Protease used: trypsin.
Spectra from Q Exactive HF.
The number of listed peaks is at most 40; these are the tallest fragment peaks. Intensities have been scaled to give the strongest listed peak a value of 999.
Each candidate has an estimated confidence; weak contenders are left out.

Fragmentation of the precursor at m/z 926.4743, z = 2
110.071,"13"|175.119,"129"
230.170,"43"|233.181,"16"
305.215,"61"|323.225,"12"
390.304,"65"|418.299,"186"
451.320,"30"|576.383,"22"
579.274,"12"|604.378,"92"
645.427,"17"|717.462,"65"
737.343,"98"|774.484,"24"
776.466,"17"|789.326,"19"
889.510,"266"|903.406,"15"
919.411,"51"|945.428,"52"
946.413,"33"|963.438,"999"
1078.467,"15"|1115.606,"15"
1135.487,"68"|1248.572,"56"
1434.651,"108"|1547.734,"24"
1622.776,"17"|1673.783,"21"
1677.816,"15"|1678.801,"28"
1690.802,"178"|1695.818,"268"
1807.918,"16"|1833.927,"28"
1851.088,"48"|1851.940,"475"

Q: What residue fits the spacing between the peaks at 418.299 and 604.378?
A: Subtraction gives 186.079, which matches the residue mass of tryptophan (W) (186.079).

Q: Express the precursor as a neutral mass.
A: With 1.00728 as the proton mass, (m/z − 1.00728) × 2 = 1850.934 Da.

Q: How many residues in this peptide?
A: The peptide is 14 residues long.

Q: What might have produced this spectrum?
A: (+304.21)-LWLGDPEGTSTTDR [99%]

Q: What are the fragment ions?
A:
175.12 → y1
305.22 → cleaved tag
390.30 → a1
418.30 → b1
576.38 → a2
579.27 → y5
604.38 → b2
717.46 → b3
737.34 → y7
774.48 → b4
889.51 → b5
945.43 → y9-H2O
946.41 → y9-NH3
963.44 → y9
1078.47 → y10
1115.61 → b7
1135.49 → y11
1248.57 → y12
1434.65 → y13
1677.82 → b13
1851.94 → p

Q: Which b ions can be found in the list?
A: b1, b2, b3, b4, b5, b7 and b13.

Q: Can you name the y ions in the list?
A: y1, y5, y7, y9, y10, y11, y12 and y13.

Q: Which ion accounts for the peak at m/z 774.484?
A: m/z 774.484 is identified as b4, representing the first 4 residues (LWLG), charge 1+.

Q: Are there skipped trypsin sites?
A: None were missed.